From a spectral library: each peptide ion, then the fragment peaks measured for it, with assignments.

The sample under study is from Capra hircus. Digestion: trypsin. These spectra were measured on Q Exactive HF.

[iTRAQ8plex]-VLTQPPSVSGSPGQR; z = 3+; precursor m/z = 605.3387
101.071 (245) <immonium Q>
110.071 (262)
126.055 (66)
136.076 (61)
139.087 (55)
141.093 (71)
141.105 (78)
143.108 (81)
145.100 (206)
147.109 (148)
149.117 (47)
153.107 (111)
156.077 (152)
157.097 (127) <PS-CO internal>
163.112 (78)
167.082 (119) <PS-H2O internal>
175.119 (168) <y1>
185.092 (163) <PS internal>
195.113 (65) <PP internal>
197.128 (63)
201.182 (209)
203.183 (110)
205.190 (66)
219.192 (160)
221.194 (100)
230.114 (53) <TQ internal>
264.135 (95) <y5-NH3 2+>
266.150 (63)
282.145 (128) <PPS internal>
283.141 (69) <PGQ internal>
300.704 (70)
304.225 (48)
305.209 (265)
353.220 (57)
376.285 (123) <a1>
403.278 (60)
404.278 (999) <b1>
423.200 (54)
434.253 (110)
440.224 (236) <y4-NH3>
451.314 (87)
457.253 (176) <y4>
486.248 (105) <y10 2+>
489.370 (60) <a2>
517.362 (462) <b2>
534.775 (267) <y11 2+>
544.282 (74) <y5>
549.276 (111)
574.387 (53)
600.399 (350) <b3-H2O>
601.302 (216) <y6>
618.412 (147) <b3>
635.434 (82)
688.337 (641) <y7>
702.432 (53)
718.473 (54) <a4>
728.459 (119) <b4-H2O>
746.467 (289) <b4>
787.405 (246) <y8>
856.435 (47) <y9-H2O>
874.437 (412) <y9>
953.484 (66) <y10-H2O>
971.492 (609) <y10>
1068.546 (224) <y11>
Posterior probability: 99%

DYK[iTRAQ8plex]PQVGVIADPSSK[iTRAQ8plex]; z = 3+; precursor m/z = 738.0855
110.072 (104)
129.102 (107)
136.076 (109) <immonium Y>
139.087 (112)
141.091 (221)
141.105 (109)
143.109 (61)
145.100 (248)
147.109 (280)
149.117 (103)
155.081 (55)
157.097 (187)
159.076 (57)
159.105 (70)
163.112 (94)
167.082 (67)
171.078 (82)
175.119 (103)
185.092 (97)
191.105 (347)
198.124 (174)
201.183 (416)
203.183 (231)
205.190 (152)
219.193 (360)
221.194 (247)
223.202 (163)
226.119 (971)
243.145 (54)
251.104 (87) <a2>
300.154 (87) <IAD internal>
302.151 (59)
305.208 (347)
325.188 (238) <PQV internal>
361.720 (195) <y4 2+>
382.209 (223) <PQVG internal>
388.283 (146)
407.756 (67)
451.317 (318) <y1>
453.281 (80)
461.302 (98)
481.277 (140) <PQVGV internal>
530.354 (58)
538.354 (261) <y2>
546.802 (133) <b7 2+>
579.339 (63)
596.336 (143) <b8 2+>
624.367 (198)
625.378 (300) <y3>
683.397 (81) <a3>
693.381 (138) <b3-H2O>
704.414 (70) <y4-H2O>
711.394 (653) <b3>
721.431 (80)
722.432 (999) <y4>
765.444 (100)
837.455 (118) <y5>
867.486 (99)
908.499 (144) <y6>
936.508 (112) <b5>
1021.582 (65) <y7>
1092.588 (108) <b7>
1191.670 (79) <b8>
1284.681 (59)
Posterior probability: 99%